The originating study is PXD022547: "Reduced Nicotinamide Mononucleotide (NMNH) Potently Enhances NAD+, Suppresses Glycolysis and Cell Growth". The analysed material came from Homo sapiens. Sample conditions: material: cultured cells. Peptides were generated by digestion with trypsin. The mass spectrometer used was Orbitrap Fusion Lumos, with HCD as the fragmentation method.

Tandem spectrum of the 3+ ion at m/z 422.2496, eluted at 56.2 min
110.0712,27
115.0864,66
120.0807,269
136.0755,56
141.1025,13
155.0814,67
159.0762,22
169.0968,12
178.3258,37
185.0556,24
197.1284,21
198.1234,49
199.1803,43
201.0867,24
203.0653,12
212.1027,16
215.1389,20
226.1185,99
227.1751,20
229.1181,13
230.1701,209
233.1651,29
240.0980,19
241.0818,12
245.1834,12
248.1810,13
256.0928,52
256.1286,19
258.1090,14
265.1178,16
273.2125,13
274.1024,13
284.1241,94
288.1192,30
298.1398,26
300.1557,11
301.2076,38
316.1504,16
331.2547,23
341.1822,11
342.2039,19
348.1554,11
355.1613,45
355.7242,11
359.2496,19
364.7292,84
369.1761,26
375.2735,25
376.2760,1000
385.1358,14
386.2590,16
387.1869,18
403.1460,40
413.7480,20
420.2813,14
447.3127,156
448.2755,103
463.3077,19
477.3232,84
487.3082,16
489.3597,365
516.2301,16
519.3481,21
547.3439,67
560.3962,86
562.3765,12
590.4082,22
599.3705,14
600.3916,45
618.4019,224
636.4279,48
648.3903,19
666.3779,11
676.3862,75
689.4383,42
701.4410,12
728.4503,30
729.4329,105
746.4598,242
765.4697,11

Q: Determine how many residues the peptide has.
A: It has 9 residues.

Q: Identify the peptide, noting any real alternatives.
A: ILDSAEFIK(+229.16), almost certain, 99%

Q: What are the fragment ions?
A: 376.2760 (y1 +K(+229.16)), 489.3597 (y2 +I), 245.1834 (y2++), 636.4279 (y3 +F), 765.4697 (y4 +E), 227.1751 (b2 +IL), 342.2039 (b3 +D), 359.2496 (y1-NH3), 199.1803 (a2), 256.0928 (int(DSA-H2O)), 274.1024 (int(DSA)), 288.1192 (int(SAE)), 298.1398 (int(LDS-H2O)), 316.1504 (int(LDS)), 348.1554 (int(AEF)), 387.1869 (int(LDSA)), 403.1460 (int(DSAE)), 120.0807 (imm(F)), 230.1701 (whole tag)

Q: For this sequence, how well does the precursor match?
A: theoretical_mz=422.2499; error=-0.6 ppm.